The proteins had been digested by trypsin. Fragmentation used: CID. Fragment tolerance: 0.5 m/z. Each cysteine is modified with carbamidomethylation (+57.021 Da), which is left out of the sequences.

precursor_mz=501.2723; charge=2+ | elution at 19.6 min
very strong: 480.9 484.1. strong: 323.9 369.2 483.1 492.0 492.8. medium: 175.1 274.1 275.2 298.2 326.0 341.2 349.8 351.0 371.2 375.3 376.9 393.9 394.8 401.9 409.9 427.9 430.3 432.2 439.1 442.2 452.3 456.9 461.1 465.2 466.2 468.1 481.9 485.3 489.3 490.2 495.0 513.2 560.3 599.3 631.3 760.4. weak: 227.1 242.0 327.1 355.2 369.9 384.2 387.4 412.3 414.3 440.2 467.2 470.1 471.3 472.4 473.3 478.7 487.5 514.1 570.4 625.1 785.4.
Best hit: AAVEAAGGTVR
Certainty: high
Mods: none
Chemical formula: C41H72N14O15
Monoisotopic mass: 1000.5302 Da
Intensity explained: 23%
Bond coverage: 9 of 10
Measured neutral mass: 1000.530 Da
Peak labels: y1 175.1, y2 274.1, b4 371.2, y3 375.3, y9++ 430.3, y4 432.2, b5 442.2, y5 489.3, y5 isotope 490.2, parent-H2O++ 492.0, b6 513.2, b6 isotope 514.1, y6 560.3, b7 570.4, y7 631.3, y8 760.4